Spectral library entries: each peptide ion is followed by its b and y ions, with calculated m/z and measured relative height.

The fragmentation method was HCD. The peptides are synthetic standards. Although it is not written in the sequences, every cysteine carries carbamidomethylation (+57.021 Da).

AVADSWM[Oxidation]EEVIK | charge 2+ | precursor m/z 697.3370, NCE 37
147.113	280	y1
171.113	999	b2
242.150	90	b3
260.197	210	y2
359.265	140	y3
475.736	40	y7++
488.308	170	y4
617.350	200	y5
764.386	250	y6
950.465	90	y7
1037.497	110	y8
1152.524	80	y9
1223.561	120	y10

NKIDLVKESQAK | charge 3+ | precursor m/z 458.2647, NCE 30
147.113	230	y1
218.150	120	y2
243.145	130	b2
342.208	130	b6++
345.693	300	y6++
356.229	120	b3
395.227	70	y7++
433.241	310	y4
451.769	300	y8++
470.777	80	b8++
471.256	290	b4
509.282	470	y9++
514.293	90	b9++
562.283	599	y5
565.824	999	y10++
584.340	380	b5
613.841	130	b11++
629.872	310	y11++
683.409	170	b6
690.378	689	y6
789.446	130	y7
1017.557	70	y9

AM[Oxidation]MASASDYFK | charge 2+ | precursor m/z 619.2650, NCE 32
147.113	120	y1
219.080	999	b2
294.181	200	y2
350.120	340	b3
421.157	40	b4
457.245	270	y3
508.189	20	b5
572.271	100	y4
583.746	20	y10++
659.304	190	y5
730.341	190	y6
817.373	619	y7
888.410	659	y8
1019.450	959	y9